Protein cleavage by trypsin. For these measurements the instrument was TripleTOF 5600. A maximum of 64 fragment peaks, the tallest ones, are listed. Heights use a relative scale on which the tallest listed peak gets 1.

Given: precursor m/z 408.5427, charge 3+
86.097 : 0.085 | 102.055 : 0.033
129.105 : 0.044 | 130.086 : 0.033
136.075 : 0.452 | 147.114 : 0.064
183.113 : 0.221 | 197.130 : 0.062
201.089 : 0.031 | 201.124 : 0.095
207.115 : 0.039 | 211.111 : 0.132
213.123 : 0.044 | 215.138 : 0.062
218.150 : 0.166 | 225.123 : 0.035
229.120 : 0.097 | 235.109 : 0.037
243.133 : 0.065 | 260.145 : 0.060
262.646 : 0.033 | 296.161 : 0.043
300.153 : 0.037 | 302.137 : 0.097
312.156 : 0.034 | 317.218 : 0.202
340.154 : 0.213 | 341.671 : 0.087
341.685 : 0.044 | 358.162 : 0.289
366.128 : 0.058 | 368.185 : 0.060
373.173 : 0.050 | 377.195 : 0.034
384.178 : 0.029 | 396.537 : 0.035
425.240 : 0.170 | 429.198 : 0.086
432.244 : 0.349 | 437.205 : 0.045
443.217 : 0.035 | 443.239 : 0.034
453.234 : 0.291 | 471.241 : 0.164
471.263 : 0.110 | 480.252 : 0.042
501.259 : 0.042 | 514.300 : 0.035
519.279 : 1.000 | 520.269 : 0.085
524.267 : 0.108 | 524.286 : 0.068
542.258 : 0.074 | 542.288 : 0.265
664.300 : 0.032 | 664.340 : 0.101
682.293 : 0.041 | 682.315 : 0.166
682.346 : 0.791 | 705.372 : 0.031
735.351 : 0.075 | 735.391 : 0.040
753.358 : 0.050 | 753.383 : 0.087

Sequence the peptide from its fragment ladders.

Neutral precursor mass: 1222.606 Da, from m/z 408.5427 at charge 3+.

Stepping through the y ions from the C-terminus, beginning from water plus a proton (19.018):
y1 147.114: +128.096 = K
y2 218.150: +71.036 = A
y3 317.218: +99.068 = V
y4 432.244: +115.026 = D
y5 519.279: +87.035 = S
y6 682.346: +163.067 = Y
y7 753.383: +71.037 = A
Remainder from the last y ion to MH+: 470.23 = a gap that this step does not resolve

b fragments, read from the N-terminus, starting with one proton (1.007):
b2 229.120: +228.113 = possibly D + L/I, or E + V, or M + P
b3 358.162: +129.042 = E
b4 471.241: +113.079 = L/I
b5 542.288: +71.047 = A

Together the steps give <228.113>ELAYSDVAK, with each open stretch written as its mass. Mass does not tell L from I, so L stands for either.

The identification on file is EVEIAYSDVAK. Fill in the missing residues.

Gap 228.113 -> EV (228.111)
Peptide mass: 1222.608 Da (calculated).

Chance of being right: 99%
Peak labels:
* 519.279 = y(5)+
* 682.346 = y(6)+
* 136.075 = immonium Y
* 432.244 = y(4)+
* 453.234 = b(4)-H2O+
* 358.162 = b(3)+
* 542.288 = b(5)+
* 340.154 = b(3)-H2O+
* 317.218 = y(3)+
* 218.150 = y(2)+
* 471.241 = b(4)+
* 211.111 = b(2)-H2O+
* 524.267 = b(5)-H2O+
* 664.340 = y(6)-H2O+
* 229.120 = b(2)+
* 302.137 = internal-SDV
* 201.124 = a(2)+
* 341.671 = y(6)++
* 753.383 = y(7)+
* 86.097 = immonium L/I
* 243.133 = internal-EI
* 147.114 = y(1)+
* 368.185 = y(7)-H2O++
* 260.145 = y(5)++
* 373.173 = internal-SDVA
* 129.105 = y(1)-H2O+
* 501.259 = y(5)-H2O+
* 207.115 = internal-AY-CO
* 235.109 = internal-AY
* 225.123 = internal-EI-H2O
* 377.195 = y(7)++
* 130.086 = y(1)-NH3+
* 102.055 = a(1)+